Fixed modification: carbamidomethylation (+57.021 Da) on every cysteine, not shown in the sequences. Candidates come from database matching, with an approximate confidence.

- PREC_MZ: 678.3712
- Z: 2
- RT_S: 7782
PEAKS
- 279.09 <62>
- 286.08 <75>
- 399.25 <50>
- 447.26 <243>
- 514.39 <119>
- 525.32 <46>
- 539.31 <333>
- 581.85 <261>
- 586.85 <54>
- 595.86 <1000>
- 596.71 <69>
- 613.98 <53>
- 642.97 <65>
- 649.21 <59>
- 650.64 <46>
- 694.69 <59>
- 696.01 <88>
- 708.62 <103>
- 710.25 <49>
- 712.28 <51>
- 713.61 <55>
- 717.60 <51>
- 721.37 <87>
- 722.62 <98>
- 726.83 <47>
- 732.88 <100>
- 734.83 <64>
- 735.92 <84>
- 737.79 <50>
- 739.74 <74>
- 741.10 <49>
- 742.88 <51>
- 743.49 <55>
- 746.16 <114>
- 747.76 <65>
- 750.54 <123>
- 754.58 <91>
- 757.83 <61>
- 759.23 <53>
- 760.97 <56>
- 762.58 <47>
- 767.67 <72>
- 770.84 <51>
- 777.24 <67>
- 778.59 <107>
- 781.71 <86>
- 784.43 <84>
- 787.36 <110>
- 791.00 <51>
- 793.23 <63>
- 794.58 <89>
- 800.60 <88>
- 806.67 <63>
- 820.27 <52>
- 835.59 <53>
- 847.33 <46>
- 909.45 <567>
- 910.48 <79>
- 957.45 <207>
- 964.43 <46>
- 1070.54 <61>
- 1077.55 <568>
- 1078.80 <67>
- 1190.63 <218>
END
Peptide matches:
#1 DGLLPHLYPAIF (99%)
Modified residues: none | Chemical formula: C67H98N14O16 | Error: -0.5 ppm | Explained intensity: 48% | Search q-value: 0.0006 | Organism: Schizosaccharomyces pombe | Residues the ladder does not order: D1-L3, P5-Y8, P9-A10
Annotated peaks: 279.09 [y2], 286.08 [b3], 399.25 [b4], 447.26 [y4], 539.31 [b10++], 595.86 [b11++], 909.45 [b8], 910.48 [b8 isotope], 957.45 [y8], 1070.54 [y9], 1077.55 [b10], 1190.63 [b11]

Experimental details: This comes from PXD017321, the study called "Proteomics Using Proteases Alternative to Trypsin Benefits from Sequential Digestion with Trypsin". The sample was sourced from Schizosaccharomyces pombe OY26. Sample conditions: strain: oy26; material: whole cell lysate; extract: in-gel digest with AspN. Cleavage enzyme: Asp-N. Fragmentation was carried out by CID, with LTQ Orbitrap Elite as the instrument. Fragment m/z values are accurate only to about 0.5.